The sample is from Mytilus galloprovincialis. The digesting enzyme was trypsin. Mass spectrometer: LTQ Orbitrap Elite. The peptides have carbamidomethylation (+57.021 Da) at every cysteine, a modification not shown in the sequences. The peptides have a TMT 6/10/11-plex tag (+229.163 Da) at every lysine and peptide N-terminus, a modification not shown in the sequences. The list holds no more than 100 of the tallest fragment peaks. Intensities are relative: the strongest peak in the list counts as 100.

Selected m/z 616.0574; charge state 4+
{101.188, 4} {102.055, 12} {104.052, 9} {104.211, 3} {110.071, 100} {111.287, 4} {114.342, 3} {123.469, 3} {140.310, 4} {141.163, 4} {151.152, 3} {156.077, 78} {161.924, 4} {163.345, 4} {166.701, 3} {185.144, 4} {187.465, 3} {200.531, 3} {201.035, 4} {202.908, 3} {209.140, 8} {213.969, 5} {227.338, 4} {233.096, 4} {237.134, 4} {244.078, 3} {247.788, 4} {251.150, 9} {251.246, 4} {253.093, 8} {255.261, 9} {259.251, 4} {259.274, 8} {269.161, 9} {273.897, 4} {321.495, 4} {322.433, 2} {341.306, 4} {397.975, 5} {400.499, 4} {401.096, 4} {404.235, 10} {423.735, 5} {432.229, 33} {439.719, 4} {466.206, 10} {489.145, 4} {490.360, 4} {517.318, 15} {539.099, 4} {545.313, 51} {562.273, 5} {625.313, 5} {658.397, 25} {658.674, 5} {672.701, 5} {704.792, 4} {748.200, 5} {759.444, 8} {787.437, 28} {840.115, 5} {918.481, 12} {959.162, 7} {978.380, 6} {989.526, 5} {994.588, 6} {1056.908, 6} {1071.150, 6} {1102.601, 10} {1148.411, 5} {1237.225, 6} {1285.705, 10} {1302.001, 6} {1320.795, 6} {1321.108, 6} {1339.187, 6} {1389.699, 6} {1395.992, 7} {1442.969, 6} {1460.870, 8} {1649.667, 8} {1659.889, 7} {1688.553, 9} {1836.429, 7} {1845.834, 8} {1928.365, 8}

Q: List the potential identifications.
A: DSILEMALHVNDHDEMIIH (confidence 99%)

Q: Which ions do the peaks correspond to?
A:
  102.055 immonium E
  104.052 immonium M
  110.071 immonium H
  156.077 y1
  209.140 int HV-CO
  237.134 int HV
  251.150 y2-H2O
  253.093 int DH
  269.161 y2
  404.235 a2
  432.229 b2
  466.206 int HVND
  517.318 a3
  545.313 b3
  658.397 b4
  759.444 a5
  787.437 b5
  918.481 b6
  989.526 b7
  1102.601 b8